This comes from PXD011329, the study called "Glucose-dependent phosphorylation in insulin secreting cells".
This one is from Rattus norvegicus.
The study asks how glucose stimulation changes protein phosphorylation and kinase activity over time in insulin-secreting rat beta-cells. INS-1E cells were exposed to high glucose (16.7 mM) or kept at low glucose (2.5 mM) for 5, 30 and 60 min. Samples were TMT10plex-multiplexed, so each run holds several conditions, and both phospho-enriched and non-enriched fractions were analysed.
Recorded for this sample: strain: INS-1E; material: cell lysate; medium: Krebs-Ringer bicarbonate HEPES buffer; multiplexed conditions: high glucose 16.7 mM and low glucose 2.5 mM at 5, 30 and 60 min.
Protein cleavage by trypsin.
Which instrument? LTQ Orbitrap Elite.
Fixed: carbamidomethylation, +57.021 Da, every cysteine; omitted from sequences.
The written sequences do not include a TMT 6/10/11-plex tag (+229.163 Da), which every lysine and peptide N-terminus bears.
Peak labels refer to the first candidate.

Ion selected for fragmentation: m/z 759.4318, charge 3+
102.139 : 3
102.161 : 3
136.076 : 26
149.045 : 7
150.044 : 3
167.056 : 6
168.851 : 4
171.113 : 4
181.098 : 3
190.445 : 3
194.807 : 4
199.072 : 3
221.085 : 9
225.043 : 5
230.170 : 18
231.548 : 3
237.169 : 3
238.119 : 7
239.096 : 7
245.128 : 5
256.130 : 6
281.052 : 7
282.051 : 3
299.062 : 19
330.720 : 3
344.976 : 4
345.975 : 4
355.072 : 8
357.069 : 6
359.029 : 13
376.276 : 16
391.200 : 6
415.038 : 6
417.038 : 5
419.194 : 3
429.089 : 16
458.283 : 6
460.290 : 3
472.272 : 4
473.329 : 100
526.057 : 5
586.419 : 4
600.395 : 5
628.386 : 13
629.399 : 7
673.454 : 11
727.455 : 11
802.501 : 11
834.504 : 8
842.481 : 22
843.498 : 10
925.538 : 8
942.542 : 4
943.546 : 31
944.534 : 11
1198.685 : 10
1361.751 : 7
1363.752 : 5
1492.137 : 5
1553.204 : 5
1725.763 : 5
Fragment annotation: 376.276 (y1 +K), 473.329 (y2 +P), 237.169 (y2++), 586.419 (y3 +L), 673.454 (y4 +S), 802.501 (y5 +E), 458.283 (b2 +LD), 628.386 (b4 +GL), 727.455 (b5 +V), 842.481 (b6 +D), 943.546 (b7 +T), 600.395 (a4), 171.113 (int GL), 238.119 (int PTG-H2O), 256.130 (int PTG), 419.194 (int PTGY), 136.076 (imm(Y)), 230.170 (cleaved tag)
Match: LDGLVDTPTGYIESLPK - very strong
PTMs: only the fixed ones
Calculated monoisotopic mass: 2275.2717 Da
Share of listed intensity explained: 53%
Bonds covered: 10 of 16